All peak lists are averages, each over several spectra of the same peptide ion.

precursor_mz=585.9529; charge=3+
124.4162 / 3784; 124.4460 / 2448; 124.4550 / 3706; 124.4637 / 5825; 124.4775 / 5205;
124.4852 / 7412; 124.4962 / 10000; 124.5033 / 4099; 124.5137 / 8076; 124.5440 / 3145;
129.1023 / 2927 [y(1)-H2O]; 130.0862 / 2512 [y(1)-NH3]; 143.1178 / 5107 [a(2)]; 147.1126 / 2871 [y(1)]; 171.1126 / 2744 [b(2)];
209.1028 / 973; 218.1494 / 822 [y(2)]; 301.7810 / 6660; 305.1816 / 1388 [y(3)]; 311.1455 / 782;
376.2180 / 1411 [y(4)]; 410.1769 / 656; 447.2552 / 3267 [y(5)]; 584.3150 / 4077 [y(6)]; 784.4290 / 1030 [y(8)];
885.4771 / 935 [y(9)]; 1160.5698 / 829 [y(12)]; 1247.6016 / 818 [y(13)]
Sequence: VAGSGHSGSMTSIHAASAK [confident, 99%]
Modifications: none
Calculated monoisotopic mass: 1754.8370 Da
Share of listed intensity explained: 33%
Bond coverage: 11 of 18
Residues whose order the peaks leave open: V1-A2, G3-H6, G8-M10, S12-I13

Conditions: The biological source of the sample is Escherichia coli. The fragmentation method was HCD.